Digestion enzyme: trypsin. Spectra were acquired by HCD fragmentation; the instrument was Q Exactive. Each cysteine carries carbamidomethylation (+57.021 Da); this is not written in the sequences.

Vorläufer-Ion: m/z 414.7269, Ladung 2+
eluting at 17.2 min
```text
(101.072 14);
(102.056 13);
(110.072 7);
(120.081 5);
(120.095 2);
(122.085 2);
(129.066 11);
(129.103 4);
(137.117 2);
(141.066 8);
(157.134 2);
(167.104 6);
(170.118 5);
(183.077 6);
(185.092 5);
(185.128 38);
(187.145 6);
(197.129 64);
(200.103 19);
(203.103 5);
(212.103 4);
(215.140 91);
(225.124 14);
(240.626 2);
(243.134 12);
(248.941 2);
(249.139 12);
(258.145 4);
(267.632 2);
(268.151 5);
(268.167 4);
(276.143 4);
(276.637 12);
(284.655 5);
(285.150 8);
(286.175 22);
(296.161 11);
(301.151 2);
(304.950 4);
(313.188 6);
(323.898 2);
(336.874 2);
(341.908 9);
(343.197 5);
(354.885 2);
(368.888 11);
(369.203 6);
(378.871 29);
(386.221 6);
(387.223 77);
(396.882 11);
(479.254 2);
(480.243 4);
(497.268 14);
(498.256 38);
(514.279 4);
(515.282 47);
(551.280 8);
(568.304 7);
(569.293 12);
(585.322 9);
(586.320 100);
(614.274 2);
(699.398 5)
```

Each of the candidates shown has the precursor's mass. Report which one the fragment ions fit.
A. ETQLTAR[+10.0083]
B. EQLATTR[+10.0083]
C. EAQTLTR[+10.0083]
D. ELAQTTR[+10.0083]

(D)
Ion types: b and y; matched: 2 for A, 4 for B, 3 for C and 8 for D.

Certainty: high
Peak annotations:
ion	m/z
Imm-Q	101.072
a1	102.056
internal-TT-H2O	185.092
y1	185.128
internal-AQ	200.103
internal-TT	203.103
a2	215.140
b2-H2O	225.124
b2	243.134
y4-H2O++	249.139
y4++	258.145
y2-H2O	268.167
y5-H2O++	284.655
y5-NH3++	285.150
y2	286.175
b3-H2O	296.161
internal-AQT	301.151
internal-LAQ	313.188
y3	387.223
y4-H2O	497.268
y4-NH3	498.256
y4	515.282
y5-H2O	568.304
y5-NH3	569.293
y5	586.320
y6	699.398